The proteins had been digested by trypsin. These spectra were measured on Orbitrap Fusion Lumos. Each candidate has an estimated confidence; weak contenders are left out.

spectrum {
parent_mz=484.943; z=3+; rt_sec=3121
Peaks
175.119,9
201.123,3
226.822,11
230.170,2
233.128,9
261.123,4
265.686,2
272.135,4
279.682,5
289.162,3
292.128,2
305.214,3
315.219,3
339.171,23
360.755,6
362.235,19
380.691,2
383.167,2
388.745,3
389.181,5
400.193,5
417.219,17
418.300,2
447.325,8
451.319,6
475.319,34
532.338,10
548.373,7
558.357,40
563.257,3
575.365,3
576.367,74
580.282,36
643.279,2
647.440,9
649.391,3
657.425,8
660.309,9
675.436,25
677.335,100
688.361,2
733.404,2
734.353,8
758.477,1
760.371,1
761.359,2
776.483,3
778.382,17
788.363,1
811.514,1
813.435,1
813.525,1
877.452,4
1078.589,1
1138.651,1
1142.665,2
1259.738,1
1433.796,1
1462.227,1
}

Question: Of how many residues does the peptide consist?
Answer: Its length is 10 residues.

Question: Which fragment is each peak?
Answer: {"175.119": "y1 +R", "289.162": "y2 +N", "417.219": "y3 +Q", "580.282": "y4 +Y", "677.335": "y5 +P", "339.171": "y5^2+", "778.382": "y6 +T", "877.452": "y7 +V", "362.235": "b1 +[+304.2071]-G", "475.319": "b2 +L", "576.367": "b3 +T", "675.436": "b4 +V", "776.483": "b5 +T", "272.135": "y2-17", "400.193": "y3-17", "563.257": "y4-17", "660.309": "y5-17", "760.371": "y6-18", "761.359": "y6-17", "380.691": "y6-18^2+", "558.357": "b3-18", "657.425": "b4-18", "758.477": "b5-18", "447.325": "a2", "548.373": "a3", "647.440": "a4", "201.123": "internal TV", "233.128": "internal PY-28", "261.123": "internal PY", "292.128": "internal YQ", "389.181": "internal PYQ", "305.214": "cleaved tag"}

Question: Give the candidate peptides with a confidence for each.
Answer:
* [+304.2071]-GLTVTPYQNR | 0.99

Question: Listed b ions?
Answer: b1, b2, b3, b4 and b5.